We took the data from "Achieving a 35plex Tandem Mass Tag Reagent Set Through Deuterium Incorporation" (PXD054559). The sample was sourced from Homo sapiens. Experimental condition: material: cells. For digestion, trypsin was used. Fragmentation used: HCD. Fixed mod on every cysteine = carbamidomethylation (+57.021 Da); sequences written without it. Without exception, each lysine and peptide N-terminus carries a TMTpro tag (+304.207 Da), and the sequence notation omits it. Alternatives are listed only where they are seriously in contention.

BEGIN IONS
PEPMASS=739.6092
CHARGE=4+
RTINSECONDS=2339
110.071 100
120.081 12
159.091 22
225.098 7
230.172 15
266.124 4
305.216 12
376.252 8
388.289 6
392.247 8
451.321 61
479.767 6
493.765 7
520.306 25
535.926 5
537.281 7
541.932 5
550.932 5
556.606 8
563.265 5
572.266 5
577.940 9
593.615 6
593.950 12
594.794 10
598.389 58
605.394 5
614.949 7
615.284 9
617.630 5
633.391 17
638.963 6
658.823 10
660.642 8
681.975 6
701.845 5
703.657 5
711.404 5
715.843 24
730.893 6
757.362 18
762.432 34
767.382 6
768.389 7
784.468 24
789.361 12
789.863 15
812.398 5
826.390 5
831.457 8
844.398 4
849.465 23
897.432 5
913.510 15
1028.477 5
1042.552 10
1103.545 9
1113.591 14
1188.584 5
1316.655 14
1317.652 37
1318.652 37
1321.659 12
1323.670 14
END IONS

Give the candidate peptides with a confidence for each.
{"SQLESHSDQNM(ox)HQAEEWFK": "99%"}

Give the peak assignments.
110.071 Imm-H | 120.081 Imm-F | 159.091 Imm-W | 225.098 int. SH | 266.124 int. HQ | 305.216 cleaved tag | 392.247 b1 | 451.321 y1 | 493.765 b6^2 | 520.306 b2 | 537.281 b7^2 | 572.266 b12^3 | 594.794 b8^2 | 598.389 y2 | 605.394 a3 | 614.949 b13^3 | 615.284 b13^3 iso1 | 633.391 b3 | 658.823 b9^2 | 715.843 b10^2 | 762.432 b4 | 784.468 y3 | 789.361 b11^2 | 789.863 b11^2 iso1 | 831.457 b5-H2O | 849.465 b5 | 913.510 y4 | 1042.552 y5 | 1113.591 y6 | 1188.584 b8 | 1316.655 b9

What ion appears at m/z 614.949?
The peak at m/z 614.949 is the ion b13^3, which here means the first 13 residues (SQLESHSDQNMHQ), charge 3+.

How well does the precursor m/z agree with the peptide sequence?
-1.3 ppm, based on a calculated m/z of 739.6101.

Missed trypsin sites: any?
Missed cleavages: none.

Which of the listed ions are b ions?
b1, b2, b3, b4, b5, b6, b7, b8, b9, b10, b11, b12 and b13.